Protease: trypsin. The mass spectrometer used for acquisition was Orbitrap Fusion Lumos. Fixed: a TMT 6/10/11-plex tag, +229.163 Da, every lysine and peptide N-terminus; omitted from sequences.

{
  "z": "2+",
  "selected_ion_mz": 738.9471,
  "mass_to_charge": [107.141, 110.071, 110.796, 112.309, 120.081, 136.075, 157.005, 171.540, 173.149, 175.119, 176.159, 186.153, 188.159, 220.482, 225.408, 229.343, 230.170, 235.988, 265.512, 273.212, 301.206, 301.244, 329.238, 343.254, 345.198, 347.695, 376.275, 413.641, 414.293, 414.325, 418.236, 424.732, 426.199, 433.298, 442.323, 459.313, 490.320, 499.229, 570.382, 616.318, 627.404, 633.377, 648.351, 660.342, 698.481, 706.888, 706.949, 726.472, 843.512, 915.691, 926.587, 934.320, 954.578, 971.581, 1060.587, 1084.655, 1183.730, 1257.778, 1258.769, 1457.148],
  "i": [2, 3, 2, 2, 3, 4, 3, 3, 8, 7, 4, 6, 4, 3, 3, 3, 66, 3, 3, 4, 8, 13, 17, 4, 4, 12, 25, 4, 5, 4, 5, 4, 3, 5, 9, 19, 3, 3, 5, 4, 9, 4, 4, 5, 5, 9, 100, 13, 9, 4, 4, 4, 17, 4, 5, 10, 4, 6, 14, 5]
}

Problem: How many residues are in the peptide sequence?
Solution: It contains 9 residues.

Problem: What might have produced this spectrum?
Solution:
  VLQGVIDM(+15.99)K	0.99

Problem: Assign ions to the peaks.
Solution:
376.275: y1
329.238: b1
442.323: b2
570.382: b3
627.404: b4
726.472: b5
954.578: b7
459.313: y2-CH4SO
843.512: y6-CH4SO
1084.655: y8-CH4SO
301.244: a1
414.325: a2
698.481: a5
926.587: a7
706.949: prec-CH4SO(2+)
230.170: cleaved tag

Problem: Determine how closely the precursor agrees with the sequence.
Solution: From the calculated m/z, 738.9466, an error of +0.6 ppm follows.

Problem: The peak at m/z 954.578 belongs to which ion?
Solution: The peak at m/z 954.578 is assigned to b7, which represents the first 7 residues (VLQGVID), charge 1+.

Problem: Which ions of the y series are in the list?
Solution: y1.